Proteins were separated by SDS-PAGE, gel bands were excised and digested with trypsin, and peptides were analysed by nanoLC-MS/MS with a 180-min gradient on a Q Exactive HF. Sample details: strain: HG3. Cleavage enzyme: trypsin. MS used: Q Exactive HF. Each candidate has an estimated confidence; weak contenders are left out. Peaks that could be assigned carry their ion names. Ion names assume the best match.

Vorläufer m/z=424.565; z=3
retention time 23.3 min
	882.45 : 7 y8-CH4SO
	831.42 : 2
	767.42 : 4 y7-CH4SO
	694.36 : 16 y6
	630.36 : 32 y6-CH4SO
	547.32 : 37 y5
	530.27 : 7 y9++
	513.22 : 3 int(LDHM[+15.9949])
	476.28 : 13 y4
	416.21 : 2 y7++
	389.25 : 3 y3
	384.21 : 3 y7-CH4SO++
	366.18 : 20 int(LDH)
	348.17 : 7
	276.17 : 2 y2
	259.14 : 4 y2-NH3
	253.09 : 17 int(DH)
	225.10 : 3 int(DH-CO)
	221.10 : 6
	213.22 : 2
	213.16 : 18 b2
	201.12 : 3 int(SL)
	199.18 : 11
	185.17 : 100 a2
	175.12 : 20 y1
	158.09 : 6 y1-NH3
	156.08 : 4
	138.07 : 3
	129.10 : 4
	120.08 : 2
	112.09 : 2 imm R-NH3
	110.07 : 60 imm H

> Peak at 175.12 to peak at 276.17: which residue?
They sit 101.05 apart, and that matches threonine (T) (residue mass 101.05).

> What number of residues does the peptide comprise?
A total of 11 residues.

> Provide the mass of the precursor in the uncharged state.
Neutral mass = 3 × (m/z − 1.00728) = 1270.673 Da.

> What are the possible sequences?
VILDHM[+15.9949]ASLTR (confidence 0.99)

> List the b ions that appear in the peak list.
b2.